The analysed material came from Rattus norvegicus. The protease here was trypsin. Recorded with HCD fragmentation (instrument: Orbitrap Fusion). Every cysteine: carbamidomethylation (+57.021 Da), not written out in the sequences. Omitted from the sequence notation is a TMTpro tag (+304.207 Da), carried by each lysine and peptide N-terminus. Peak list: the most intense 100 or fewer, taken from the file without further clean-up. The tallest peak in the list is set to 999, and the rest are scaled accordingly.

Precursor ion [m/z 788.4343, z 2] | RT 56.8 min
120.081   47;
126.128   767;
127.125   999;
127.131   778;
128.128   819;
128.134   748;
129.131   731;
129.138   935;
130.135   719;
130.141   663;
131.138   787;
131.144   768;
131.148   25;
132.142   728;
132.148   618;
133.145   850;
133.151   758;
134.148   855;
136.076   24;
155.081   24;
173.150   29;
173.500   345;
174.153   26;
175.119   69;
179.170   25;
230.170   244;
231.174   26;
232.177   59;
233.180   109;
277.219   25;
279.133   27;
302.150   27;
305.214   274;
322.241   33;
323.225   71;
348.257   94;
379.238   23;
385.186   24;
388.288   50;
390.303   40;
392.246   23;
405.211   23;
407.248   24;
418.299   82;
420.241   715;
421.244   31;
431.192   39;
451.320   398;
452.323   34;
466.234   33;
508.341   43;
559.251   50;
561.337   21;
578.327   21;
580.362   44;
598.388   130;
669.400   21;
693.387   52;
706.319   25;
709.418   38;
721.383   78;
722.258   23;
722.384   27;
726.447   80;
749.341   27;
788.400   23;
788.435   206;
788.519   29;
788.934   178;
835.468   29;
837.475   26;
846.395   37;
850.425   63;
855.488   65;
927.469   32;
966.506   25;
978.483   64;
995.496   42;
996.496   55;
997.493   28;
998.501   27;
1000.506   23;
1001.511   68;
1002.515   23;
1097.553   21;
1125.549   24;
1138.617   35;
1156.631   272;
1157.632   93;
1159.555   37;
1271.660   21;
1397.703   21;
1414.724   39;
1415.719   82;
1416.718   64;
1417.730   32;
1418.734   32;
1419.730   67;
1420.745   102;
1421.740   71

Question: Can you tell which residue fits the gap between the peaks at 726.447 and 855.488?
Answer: Observed difference: 129.041. Matching residue: glutamate (E). Residue mass: 129.043.

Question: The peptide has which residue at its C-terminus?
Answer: The residue is lysine (K).

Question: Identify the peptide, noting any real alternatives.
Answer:
#1 DPGFEQFK (confidence 99%)

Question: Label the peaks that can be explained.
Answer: 120.081 immonium F; 126.128 tag reporter; 127.125 tag reporter; 127.131 tag reporter; 128.128 tag reporter; 128.134 tag reporter; 129.131 tag reporter; 129.138 tag reporter; 130.135 tag reporter; 130.141 tag reporter; 131.138 tag reporter; 131.144 tag reporter; 131.148 tag reporter; 132.142 tag reporter; 132.148 tag reporter; 133.145 tag reporter; 133.151 tag reporter; 134.148 tag reporter; 302.150 internal-PGF; 305.214 cleaved tag; 392.246 a1; 420.241 b1; 421.244 b1 13C; 431.192 internal-PGFE; 451.320 y1; 452.323 y1 13C; 559.251 internal-PGFEQ; 598.388 y2; 693.387 a4; 706.319 internal-PGFEQF; 709.418 y3-NH3; 721.383 b4; 722.384 b4 13C; 726.447 y3; 788.435 parent++; 788.934 parent++ 13C; 837.475 y4-H2O; 850.425 b5; 855.488 y4; 978.483 b6; 1097.553 a7; 1125.549 b7; 1138.617 y7-H2O; 1156.631 y7; 1157.632 y7 13C

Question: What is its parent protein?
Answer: Similar to GPI7 (Predicted) (Pigg, A6KPG3), residues 410 to 417.

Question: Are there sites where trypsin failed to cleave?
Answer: No missed sites.

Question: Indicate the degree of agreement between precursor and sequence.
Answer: Calculation gives m/z 788.4368, hence an error of -3.1 ppm.

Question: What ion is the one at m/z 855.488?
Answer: mz=855.488; ion=y4; description=the last 4 residues (EQFK), charge 1+